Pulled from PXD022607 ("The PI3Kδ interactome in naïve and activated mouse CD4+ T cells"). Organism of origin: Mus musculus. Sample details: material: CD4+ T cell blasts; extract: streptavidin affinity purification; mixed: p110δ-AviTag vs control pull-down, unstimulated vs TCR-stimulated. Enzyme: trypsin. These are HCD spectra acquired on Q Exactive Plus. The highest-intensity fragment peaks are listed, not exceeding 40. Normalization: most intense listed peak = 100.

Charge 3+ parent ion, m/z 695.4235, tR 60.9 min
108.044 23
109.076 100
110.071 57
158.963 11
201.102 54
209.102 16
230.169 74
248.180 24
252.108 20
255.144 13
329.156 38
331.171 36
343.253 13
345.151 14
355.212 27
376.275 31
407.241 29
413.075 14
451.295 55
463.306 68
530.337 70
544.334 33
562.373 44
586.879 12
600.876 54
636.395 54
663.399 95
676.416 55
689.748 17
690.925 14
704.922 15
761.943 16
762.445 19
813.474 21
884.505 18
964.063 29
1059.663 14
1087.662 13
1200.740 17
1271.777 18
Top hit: [+229.1629]-TK[+229.1629]VNWLAHNVSK[+229.1629] - very strong, 99%
Molecular formula: C87[13C]12H161N22[15N]3O23
Error: -1.2 ppm
Backbone bonds with an ion: 8 of 11
Peak assignments: imm(H) (110.071) | int AH (209.102) | intact tag (230.169) | int HN (252.108) | y1 (376.275) | y5++ (407.241) | b4++ (451.295) | y2 (463.306) | b5++ (544.334) | y3 (562.373) | b6++ (600.876) | b7++ (636.395) | y4 (676.416) | prec-NH3+++ (689.748) | b8++ (704.922) | b9++ (761.943) | b9++ 13C (762.445) | y5 (813.474) | y6 (884.505) | a5 (1059.663) | b5 (1087.662) | b6 (1200.740) | b7 (1271.777)